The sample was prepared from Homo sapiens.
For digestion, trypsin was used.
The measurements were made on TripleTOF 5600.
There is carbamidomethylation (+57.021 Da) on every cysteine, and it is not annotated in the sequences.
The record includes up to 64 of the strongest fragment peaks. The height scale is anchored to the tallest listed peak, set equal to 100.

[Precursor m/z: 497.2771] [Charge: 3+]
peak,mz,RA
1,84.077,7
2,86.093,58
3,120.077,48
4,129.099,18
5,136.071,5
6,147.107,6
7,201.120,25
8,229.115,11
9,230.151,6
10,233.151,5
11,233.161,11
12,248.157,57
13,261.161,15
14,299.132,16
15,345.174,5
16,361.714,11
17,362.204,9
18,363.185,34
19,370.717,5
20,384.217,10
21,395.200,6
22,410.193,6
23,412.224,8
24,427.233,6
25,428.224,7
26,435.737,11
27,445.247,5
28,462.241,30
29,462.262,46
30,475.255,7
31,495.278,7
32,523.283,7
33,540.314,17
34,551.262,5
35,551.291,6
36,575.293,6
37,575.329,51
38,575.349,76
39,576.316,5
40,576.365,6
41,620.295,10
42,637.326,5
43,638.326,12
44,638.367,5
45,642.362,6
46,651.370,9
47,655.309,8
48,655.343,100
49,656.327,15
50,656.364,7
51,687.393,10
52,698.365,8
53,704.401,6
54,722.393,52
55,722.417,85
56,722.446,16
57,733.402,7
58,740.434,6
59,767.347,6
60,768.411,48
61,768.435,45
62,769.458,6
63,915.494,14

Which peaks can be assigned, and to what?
[(248.157, "y2 +TK"), (363.185, "y3 +D"), (462.262, "y4 +V"), (575.349, "y5 +L"), (722.417, "y6 +F"), (361.714, "y6++"), (229.115, "b2 +DL"), (655.343, "b6"), (768.435, "b7 +I"), (915.494, "b8 +F"), (230.151, "y2-H2O"), (345.174, "y3-H2O"), (704.401, "y6-H2O"), (523.283, "b5-H2O"), (637.326, "b6-H2O"), (638.326, "b6-NH3"), (201.120, "a2"), (740.434, "a7"), (261.161, "IF internal"), (412.224, "PSNI internal"), (427.233, "KPSN internal"), (462.241, "SNIF internal")]

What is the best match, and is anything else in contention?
{"DLKPSNIFLVDTK": 0.99}